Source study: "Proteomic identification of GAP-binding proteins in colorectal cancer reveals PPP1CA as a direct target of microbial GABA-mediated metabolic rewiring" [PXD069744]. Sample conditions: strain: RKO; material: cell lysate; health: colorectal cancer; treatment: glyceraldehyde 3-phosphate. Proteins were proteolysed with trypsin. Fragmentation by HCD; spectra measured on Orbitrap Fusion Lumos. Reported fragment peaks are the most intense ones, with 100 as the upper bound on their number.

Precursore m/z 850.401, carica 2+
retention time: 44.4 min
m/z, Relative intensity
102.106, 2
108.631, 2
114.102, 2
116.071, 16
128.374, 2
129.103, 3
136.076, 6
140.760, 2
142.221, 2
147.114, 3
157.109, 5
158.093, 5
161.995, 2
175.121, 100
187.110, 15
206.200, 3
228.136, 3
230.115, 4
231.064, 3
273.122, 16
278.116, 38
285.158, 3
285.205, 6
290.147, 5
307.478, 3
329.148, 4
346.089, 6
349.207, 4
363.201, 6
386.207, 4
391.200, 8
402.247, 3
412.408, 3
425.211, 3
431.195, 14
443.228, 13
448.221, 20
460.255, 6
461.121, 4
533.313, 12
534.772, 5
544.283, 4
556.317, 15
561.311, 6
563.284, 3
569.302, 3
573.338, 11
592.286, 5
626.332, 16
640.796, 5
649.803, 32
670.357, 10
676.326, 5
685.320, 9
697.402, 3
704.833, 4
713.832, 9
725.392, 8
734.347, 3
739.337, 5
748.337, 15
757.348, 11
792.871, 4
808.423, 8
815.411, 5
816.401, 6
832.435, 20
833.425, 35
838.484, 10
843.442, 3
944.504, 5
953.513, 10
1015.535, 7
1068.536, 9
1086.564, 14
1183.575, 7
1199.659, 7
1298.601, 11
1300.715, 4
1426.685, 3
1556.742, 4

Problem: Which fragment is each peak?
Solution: 116.071 is y(1); 187.110 is y(2); 285.205 is b(2); 346.089 is DDD internal; 461.121 is DDDD internal; 534.772 is b(9)^2; 592.286 is b(10)^2; 626.332 is b(5); 640.796 is b(11)-H2O^2; 649.803 is b(11)^2; 685.320 is b(12)^2; 697.402 is a(6); 704.833 is b(13)-H2O^2; 713.832 is b(13)^2; 725.392 is b(6); 748.337 is b(14)-H2O^2; 757.348 is b(14)^2; 792.871 is b(15)^2; 838.484 is b(7); 953.513 is b(8); 1068.536 is b(9); 1183.575 is b(10); 1298.601 is b(11)

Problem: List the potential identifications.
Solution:
1. RKPEDVLDDDDAGSAP (confident, 99%)

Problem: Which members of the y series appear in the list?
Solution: y1 and y2.

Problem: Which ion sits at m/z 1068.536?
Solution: m/z 1068.536 is due to b(9), that is, the first 9 residues (RKPEDVLDD), charge 1+.